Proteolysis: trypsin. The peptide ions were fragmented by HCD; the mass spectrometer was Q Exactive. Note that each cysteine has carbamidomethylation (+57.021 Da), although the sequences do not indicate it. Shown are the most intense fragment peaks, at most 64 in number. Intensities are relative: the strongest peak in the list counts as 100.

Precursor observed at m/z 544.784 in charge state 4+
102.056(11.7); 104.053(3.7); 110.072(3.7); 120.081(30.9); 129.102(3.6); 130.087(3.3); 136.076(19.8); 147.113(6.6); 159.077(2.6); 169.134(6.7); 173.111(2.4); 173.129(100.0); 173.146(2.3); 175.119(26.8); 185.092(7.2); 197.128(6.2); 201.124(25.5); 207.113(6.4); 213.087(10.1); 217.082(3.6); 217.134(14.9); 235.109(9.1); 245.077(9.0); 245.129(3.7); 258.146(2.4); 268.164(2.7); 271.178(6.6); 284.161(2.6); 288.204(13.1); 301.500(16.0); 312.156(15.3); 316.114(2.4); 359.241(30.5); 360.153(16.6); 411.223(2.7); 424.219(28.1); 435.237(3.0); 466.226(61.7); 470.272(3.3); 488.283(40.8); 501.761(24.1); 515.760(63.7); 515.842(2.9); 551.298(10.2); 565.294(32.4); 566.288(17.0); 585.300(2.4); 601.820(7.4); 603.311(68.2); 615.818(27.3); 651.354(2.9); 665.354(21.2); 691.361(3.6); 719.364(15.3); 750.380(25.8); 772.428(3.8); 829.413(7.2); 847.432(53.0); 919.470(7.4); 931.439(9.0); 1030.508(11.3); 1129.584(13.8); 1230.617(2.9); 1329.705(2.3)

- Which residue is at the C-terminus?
  Residue: arginine (R).

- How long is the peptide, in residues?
  Its length is 19 residues.

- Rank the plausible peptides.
  SLPSLHFHPDVVPFDEALR
Est. probability: 99%

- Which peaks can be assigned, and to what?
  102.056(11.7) imm E; 104.053(3.7) none; 110.072(3.7) imm H; 120.081(30.9) imm F; 129.102(3.6) none; 130.087(3.3) none; 136.076(19.8) none; 147.113(6.6) none; 159.077(2.6) none; 169.134(6.7) internal VP-CO; 173.111(2.4) none; 173.129(100.0) a2; 173.146(2.3) none; 175.119(26.8) y1; 185.092(7.2) internal PS; 197.128(6.2) internal VP; 201.124(25.5) b2; 207.113(6.4) none; 213.087(10.1) internal PD; 217.082(3.6) internal DE-CO; 217.134(14.9) internal PF-CO; 235.109(9.1) none; 245.077(9.0) internal DE; 245.129(3.7) internal PF; 258.146(2.4) none; 268.164(2.7) none; 271.178(6.6) y2-NH3; 284.161(2.6) none; 288.204(13.1) y2; 301.500(16.0) none; 312.156(15.3) internal PDV; 316.114(2.4) internal DEA; 359.241(30.5) y3; 360.153(16.6) internal PFD; 411.223(2.7) internal PDVV; 424.219(28.1) y7++; 435.237(3.0) internal PSLH; 466.226(61.7) none; 470.272(3.3) y4-H2O; 488.283(40.8) y4; 501.761(24.1) none; 515.760(63.7) none; 515.842(2.9) none; 551.298(10.2) none; 565.294(32.4) none; 566.288(17.0) b10++; 585.300(2.4) y5-H2O; 601.820(7.4) none; 603.311(68.2) y5; 615.818(27.3) b11++; 651.354(2.9) none; 665.354(21.2) b12++; 691.361(3.6) none; 719.364(15.3) internal PSLHFH; 750.380(25.8) y6; 772.428(3.8) none; 829.413(7.2) none; 847.432(53.0) y7; 919.470(7.4) none; 931.439(9.0) none; 1030.508(11.3) none; 1129.584(13.8) none; 1230.617(2.9) none; 1329.705(2.3) b12

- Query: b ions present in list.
  b2, b10, b11 and b12.